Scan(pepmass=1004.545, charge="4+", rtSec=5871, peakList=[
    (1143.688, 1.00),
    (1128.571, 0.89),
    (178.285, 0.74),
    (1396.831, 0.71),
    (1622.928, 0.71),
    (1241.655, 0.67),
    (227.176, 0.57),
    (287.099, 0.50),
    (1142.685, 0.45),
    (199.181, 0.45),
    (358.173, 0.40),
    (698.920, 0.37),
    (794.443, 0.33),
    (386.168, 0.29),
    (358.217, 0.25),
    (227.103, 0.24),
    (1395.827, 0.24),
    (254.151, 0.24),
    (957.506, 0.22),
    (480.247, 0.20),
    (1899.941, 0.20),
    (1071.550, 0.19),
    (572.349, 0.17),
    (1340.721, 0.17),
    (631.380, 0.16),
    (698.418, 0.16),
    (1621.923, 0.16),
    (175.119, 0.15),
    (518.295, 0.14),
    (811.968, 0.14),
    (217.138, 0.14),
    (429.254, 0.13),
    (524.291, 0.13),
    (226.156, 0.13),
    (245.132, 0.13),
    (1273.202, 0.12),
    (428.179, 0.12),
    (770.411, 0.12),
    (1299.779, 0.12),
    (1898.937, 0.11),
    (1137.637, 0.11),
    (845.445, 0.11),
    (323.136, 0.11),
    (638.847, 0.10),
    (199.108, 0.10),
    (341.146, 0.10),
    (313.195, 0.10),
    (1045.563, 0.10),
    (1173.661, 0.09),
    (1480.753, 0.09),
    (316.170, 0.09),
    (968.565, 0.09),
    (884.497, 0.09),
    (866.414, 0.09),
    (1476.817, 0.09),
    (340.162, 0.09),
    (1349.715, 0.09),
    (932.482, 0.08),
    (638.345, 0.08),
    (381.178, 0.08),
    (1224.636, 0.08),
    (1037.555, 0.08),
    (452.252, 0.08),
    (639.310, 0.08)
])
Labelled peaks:
m/z 1128.571: y9+
m/z 1241.655: y10+
m/z 227.176: b2+
m/z 199.181: a2+
m/z 794.443: y6+
m/z 358.217: b3+
m/z 957.506: y7+
m/z 1899.941: y16+ isotope
m/z 1071.550: y8+
m/z 1340.721: y11+
m/z 631.380: y5+
m/z 175.119: y1+
m/z 518.295: y4+
m/z 429.254: int(LMLA)
m/z 428.179: int(PSQD)
m/z 1898.937: y16+
m/z 316.170: int(MLA)
m/z 968.565: b9+
m/z 1224.636: y10-NH3+
Sequence: LLMLAAQNILNPKDGKPVVTPSQDMVLGNYYLTLER
Reliability: 45%
Not ruled out: ILMLAAQNILNPKDGKPVVTPSQDMVLGNYYLTLER, 45%
Observed mass: 4014.151 Da

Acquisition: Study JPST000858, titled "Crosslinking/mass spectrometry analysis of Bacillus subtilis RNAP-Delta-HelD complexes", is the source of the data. Crosslinking mass spectrometry was used to probe how binding of the delta subunit and HelD reshapes Bacillus subtilis RNA polymerase. RNAP purified from a helD/rpoE deletion strain was assembled alone, with delta, with HelD, or with both. Each complex was crosslinked with sulfo-SDA and analysed unfractionated and as size-exclusion fractions enriched for crosslinked peptides. Recorded for this sample: organism: Bacillus subtilis; material: purified RNA polymerase complex; genotype: RNAP from helD and rpoE (delta) deletion strain; treatment: none (RNAP alone); extract: unfractionated digest (10%). Protease used: trypsin. The mass spectrometer used for acquisition was Orbitrap Fusion Lumos.